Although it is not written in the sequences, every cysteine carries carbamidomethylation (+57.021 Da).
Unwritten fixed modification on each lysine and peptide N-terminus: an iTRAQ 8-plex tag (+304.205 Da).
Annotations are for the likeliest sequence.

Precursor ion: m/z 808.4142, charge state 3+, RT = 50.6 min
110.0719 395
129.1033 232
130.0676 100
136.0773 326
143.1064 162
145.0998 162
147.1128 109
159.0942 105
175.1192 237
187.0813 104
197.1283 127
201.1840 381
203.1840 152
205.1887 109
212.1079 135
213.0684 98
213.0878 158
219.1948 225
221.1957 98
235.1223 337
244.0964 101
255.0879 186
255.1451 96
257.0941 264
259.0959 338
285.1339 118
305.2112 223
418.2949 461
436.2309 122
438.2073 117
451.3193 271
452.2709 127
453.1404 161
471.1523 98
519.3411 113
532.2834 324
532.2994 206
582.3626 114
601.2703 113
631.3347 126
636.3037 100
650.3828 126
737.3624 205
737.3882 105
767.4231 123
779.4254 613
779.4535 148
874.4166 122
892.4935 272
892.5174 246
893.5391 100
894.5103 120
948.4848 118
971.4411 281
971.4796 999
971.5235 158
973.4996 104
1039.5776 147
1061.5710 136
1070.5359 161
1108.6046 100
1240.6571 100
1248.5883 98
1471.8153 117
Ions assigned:
mz,ion
175.1192,y1
436.2309,y3
636.3037,y5
737.3624,y6
874.4166,y7
971.4796,y8
1070.5359,y9
418.2949,b1
519.3411,b2
650.3828,b3
779.4254,b4
892.5174,b5
1039.5776,b6
1240.6571,b8
1108.6046,b7-H2O
110.0719,immonium H
305.2112,cleaved tag
Top hit: ITMELFSNIVPHTAENFR
Confidence: 90%
Error: -17.1 ppm; Bonds covered: 14 of 17; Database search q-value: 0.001; Taxon: Felis catus; Measured neutral mass: 2422.221 Da

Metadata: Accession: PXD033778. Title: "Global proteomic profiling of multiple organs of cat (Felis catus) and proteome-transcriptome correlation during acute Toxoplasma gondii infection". Species sampled: Felis catus. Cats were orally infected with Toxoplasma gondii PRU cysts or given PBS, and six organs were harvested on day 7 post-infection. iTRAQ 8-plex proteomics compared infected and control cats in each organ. Conditions of this sample: time: 7 days post-infection. The digest was prepared with trypsin. Data acquired on TripleTOF 5600.